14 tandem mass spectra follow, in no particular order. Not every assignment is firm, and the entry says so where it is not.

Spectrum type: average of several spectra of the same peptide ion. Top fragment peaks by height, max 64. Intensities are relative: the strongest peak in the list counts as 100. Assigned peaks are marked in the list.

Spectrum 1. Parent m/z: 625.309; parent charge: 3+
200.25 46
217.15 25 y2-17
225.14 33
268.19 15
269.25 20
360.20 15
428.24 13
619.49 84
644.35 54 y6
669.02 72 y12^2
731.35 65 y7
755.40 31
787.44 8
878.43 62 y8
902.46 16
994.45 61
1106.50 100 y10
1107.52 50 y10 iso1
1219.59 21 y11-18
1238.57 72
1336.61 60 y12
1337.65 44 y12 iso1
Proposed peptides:
#1 AGLPAQVMIDFSHAN[Deamidated]SSK: strong
Calculated mass: 1872.9040 Da
Bonds covered: 5 of 17
Protein: Phospho-2-dehydro-3-deoxyheptonate aldolase, Phe-sensitive (aroG, P0AB91)
Residues the ladder does not order: A1-Q6, V7-M8, I9-D10, H13-K18

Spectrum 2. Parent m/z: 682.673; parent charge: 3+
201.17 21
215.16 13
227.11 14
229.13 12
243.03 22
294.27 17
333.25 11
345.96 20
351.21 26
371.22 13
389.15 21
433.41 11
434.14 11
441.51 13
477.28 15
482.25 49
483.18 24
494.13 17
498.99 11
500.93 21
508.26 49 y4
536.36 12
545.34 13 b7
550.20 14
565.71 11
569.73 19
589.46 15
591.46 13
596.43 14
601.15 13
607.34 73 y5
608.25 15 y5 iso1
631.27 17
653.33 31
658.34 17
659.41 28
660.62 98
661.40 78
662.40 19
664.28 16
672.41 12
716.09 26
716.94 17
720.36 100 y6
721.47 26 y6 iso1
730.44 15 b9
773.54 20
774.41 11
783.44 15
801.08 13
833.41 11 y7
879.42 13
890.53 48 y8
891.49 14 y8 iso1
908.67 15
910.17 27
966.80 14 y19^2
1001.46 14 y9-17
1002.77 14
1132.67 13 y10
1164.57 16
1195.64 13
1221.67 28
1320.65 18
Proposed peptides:
#1 GGGTGTNGQALNQGIIVDMSR: very strong
Calculated mass: 2044.9960 Da
Bonds covered: 9 of 20
Protein: D-2-hydroxyglutarate dehydrogenase (ydiJ, P77748)
Residues the ladder does not order: G3-N7, G8-Q9, A10-L11, N12-Q13, D18-R21

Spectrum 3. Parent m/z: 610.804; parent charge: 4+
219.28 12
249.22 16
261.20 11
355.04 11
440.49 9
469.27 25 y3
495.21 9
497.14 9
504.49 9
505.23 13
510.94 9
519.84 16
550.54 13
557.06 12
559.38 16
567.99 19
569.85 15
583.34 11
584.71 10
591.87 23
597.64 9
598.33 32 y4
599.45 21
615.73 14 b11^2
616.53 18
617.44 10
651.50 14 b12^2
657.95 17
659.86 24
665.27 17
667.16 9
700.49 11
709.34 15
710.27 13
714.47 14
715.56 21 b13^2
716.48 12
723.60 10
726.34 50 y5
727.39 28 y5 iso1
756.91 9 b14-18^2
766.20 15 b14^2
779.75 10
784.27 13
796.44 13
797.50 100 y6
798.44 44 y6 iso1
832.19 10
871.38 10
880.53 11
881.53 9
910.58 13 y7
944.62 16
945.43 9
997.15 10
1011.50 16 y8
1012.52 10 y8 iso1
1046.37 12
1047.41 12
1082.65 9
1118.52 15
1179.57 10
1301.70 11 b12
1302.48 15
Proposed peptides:
#1 IAFVTGHPEYDAQTLAQEFFR: strong
Calculated mass: 2439.1859 Da
Bonds covered: 8 of 20
Protein: Homoserine O-succinyltransferase (metAS, P07623)
Residues the ladder does not order: I1-D11, F19-R21

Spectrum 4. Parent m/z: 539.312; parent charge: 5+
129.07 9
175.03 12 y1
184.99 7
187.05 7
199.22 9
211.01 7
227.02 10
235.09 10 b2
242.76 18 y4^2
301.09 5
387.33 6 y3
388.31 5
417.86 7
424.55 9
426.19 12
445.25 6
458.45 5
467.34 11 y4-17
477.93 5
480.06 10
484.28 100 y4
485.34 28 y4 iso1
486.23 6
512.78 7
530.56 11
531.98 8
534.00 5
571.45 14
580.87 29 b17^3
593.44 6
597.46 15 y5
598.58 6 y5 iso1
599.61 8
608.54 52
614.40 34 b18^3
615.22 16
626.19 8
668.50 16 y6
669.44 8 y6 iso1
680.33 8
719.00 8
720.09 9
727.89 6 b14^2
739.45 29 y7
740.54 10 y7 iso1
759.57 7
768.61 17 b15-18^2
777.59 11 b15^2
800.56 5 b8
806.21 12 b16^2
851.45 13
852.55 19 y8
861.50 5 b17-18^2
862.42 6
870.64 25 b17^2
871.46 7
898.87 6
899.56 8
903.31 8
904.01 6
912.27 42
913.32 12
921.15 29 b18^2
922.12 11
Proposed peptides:
#1 HPLKPGGIMLHSVSVGETLAAIPLVR: very strong
Calculated mass: 2691.5258 Da
Bonds covered: 13 of 25
Protein: 3-deoxy-D-manno-octulosonic acid transferase (waaA, P0AC75)
Residues the ladder does not order: H1-P2, L3-I8, M9-S14, L24-V25

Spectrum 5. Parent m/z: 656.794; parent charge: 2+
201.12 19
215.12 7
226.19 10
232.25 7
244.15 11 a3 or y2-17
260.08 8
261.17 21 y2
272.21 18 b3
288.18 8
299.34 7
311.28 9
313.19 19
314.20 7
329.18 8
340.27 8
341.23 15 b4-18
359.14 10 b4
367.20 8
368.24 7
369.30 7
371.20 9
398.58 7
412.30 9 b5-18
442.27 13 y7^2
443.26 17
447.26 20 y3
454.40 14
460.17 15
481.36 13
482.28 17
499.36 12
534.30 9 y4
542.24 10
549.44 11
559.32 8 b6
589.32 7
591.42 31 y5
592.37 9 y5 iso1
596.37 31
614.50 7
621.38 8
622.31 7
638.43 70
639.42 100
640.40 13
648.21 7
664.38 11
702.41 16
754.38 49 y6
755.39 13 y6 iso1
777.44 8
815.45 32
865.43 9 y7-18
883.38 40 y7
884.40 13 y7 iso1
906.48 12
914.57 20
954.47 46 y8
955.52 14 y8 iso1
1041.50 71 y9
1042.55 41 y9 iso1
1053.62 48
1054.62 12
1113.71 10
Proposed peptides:
#1 GDVSAEYGSWNK: very strong
Calculated mass: 1311.5731 Da
Bonds covered: 8 of 11
Protein: Hydroxamate siderophore receptor FhuE (fhuE, P16869)
Residues the ladder does not order: G1-V3, N11-K12

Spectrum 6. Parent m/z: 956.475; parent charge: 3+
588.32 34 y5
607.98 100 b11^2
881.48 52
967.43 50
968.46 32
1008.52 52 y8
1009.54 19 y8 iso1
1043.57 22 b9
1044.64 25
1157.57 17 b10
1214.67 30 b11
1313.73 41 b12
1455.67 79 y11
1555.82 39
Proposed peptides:
#1 KFITPDNVQNGVVFWNQYEDALNR: strong
Calculated mass: 2866.4038 Da
Bonds covered: 7 of 23
Protein: Membrane-bound lytic murein transglycosylase B (mltB, P41052)
Residues the ladder does not order: K1-Q9, F14-N16, Q17-E19, D20-R24

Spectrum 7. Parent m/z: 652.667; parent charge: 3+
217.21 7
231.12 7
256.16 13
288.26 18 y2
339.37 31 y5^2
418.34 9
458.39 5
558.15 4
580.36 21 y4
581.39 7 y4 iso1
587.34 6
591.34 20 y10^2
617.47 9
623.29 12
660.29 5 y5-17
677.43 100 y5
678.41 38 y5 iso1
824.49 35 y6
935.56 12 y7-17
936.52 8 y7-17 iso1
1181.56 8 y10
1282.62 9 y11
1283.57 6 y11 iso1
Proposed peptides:
#1 IAYVVQTN[Deamidated]GGQFPYELR: strong
Calculated mass: 1954.9789 Da
Bonds covered: 6 of 16
Protein: Tol-Pal system protein TolB (tolB, P0A855)
Residues the ladder does not order: I1-Q6, N8-Q11, Y14-E15, L16-R17

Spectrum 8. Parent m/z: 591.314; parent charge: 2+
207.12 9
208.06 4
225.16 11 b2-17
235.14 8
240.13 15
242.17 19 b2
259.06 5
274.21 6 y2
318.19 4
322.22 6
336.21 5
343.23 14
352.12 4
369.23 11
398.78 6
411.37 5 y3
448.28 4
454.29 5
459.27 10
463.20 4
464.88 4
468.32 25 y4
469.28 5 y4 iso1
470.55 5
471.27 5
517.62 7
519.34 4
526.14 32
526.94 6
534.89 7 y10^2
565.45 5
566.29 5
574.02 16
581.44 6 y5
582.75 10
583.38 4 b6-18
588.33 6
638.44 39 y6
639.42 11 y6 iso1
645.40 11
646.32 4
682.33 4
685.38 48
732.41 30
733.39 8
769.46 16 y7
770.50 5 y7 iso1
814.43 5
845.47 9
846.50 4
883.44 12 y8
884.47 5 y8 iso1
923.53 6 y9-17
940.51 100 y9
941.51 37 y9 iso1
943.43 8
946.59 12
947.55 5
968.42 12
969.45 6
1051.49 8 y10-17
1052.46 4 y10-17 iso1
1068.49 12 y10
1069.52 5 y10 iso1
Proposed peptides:
#1 LQGNMGIGHVR: very strong
Calculated mass: 1180.6135 Da
Bonds covered: 9 of 10
Protein: Amidophosphoribosyltransferase (purF, P0AG16)
Residues the ladder does not order: V10-R11

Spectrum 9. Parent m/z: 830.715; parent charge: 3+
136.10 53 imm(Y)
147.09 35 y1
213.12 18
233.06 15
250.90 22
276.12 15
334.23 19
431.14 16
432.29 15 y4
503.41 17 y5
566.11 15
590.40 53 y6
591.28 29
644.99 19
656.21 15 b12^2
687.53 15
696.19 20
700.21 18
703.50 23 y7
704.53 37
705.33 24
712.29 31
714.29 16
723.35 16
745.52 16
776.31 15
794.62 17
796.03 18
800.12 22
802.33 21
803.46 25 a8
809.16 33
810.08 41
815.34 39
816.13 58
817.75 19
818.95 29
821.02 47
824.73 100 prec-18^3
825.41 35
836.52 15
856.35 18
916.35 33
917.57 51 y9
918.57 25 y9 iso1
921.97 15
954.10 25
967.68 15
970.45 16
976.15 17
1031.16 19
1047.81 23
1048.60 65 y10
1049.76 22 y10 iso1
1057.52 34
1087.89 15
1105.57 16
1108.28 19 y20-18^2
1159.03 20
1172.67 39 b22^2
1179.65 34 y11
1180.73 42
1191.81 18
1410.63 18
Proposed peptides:
#1 ADAASMQRYSTEMMN[Deamidated]VISAGLDK: very strong
Calculated mass: 2489.1236 Da
Bonds covered: 8 of 22
Protein: Outer membrane protein assembly factor BamC (bamC, P0A903)
Residues the ladder does not order: A1-E12, N15-V16, G20-D22

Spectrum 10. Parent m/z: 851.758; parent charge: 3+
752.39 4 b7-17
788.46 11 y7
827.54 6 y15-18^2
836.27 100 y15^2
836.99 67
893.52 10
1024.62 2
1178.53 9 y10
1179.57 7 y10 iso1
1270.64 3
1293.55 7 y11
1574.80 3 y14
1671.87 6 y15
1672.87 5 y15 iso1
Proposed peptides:
#1 LLNENNALPPLAN[Deamidated]FKDESGNEPR: very weak
#2 LLNENNALPPLANFKDESGN[Deamidated]EPR: very weak
Localization is not certain.

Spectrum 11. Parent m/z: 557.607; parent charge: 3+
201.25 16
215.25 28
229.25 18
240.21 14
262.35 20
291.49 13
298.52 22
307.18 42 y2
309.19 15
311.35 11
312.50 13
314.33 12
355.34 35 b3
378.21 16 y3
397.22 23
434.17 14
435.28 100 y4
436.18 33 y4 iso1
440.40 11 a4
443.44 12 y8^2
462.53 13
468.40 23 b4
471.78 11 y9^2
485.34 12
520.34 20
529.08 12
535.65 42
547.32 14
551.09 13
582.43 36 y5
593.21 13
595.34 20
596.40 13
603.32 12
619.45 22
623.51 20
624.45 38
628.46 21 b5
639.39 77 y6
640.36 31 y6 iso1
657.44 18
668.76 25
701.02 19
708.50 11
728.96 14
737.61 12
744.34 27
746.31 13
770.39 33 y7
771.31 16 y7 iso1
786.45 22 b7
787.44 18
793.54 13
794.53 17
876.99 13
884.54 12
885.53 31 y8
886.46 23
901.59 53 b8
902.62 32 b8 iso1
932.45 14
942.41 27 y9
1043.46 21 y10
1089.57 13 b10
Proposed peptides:
#1 KIILC[Carbamidomethyl]TGDMGFGAC[Carbamidomethyl]K: very strong
Calculated mass: 1669.7990 Da
Bonds covered: 11 of 14
Protein: Serine--tRNA ligase (serS, P0A8L1)
Residues the ladder does not order: K1-I3, C14-K15

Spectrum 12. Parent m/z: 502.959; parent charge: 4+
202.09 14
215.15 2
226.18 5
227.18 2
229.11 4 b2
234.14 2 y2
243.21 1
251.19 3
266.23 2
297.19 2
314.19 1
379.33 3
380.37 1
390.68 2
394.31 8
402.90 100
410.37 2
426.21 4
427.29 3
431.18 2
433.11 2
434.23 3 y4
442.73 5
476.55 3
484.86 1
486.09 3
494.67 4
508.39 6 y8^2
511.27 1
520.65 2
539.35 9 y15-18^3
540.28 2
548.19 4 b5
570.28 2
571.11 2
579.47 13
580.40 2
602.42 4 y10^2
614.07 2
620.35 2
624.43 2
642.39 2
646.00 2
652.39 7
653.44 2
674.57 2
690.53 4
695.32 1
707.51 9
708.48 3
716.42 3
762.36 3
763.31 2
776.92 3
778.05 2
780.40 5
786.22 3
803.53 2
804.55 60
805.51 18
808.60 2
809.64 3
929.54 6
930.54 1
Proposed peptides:
#1 PMFGDNGSGMHC[Carbamidomethyl]HM[Oxidation]SLSK: moderate
#2 PMFGDNGSGM[Oxidation]HC[Carbamidomethyl]HMSLSK: very weak
Localization is not certain.
Protein: Glutamine synthetase (glnA, P0A9C5)

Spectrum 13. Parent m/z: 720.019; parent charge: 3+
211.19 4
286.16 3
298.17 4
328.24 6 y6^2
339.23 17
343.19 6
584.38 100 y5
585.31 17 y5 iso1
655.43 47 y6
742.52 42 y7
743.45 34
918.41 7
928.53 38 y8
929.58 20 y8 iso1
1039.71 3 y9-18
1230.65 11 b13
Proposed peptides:
#1 DALN[Deamidated]SGDTAALAEWSAPIQAR: strong
Calculated mass: 2157.0338 Da
Bonds covered: 4 of 20
Protein: 5-methyltetrahydropteroyltriglutamate--homocysteine methyltransferase (metE, P25665)
Residues the ladder does not order: D1-E13, P17-R21

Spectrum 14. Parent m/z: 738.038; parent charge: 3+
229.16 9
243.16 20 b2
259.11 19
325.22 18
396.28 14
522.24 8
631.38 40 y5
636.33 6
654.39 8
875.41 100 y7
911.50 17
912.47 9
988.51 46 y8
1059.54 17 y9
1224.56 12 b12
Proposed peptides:
#1 EIPQVAGSLEEALN[Deamidated]ELDLDR: strong
Calculated mass: 2211.0907 Da
Bonds covered: 5 of 19
Protein: Glutamine synthetase (glnA, P0A9C5)
Residues the ladder does not order: E1-I2, P3-E11, N14-E15, L16-R20

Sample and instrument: Derived from Escherichia coli. Method used for fragmentation: HCD. Fragment tolerance: 0.5 m/z.